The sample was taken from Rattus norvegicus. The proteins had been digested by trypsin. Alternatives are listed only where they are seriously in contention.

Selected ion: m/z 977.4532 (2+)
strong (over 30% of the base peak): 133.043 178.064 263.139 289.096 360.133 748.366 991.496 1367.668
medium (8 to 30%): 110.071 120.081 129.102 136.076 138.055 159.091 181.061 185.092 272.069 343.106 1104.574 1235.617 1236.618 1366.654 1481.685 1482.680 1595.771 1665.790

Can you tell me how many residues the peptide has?
17 residues.

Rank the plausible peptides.
1. C(+57.02)QALDMMISRPPGFSPF (prob. 0.99)

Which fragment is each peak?
- 263.139: y2
- 748.366: y7
- 991.496: y9
- 1104.574: y10
- 1235.617: y11
- 1366.654: y12
- 1481.685: y13
- 1665.790: y15
- 289.096: b2
- 360.133: b3
- 272.069: b2-NH3
- 343.106: b3-NH3
- 133.043: a1
- 185.092: int. SP
- 120.081: imm F
- 1236.618: y11+i
- 1367.668: y12+i
- 1482.680: y13+i

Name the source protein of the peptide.
T-kininogen 1 (Map1, P01048), residues 369 to 385 (other genes whose proteins hold it: 3).

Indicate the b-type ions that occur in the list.
b2 and b3.

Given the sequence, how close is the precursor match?
The computed m/z is 977.4546; the error is therefore -1.5 ppm.

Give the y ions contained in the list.
y2, y7, y9, y10, y11, y12, y13 and y15.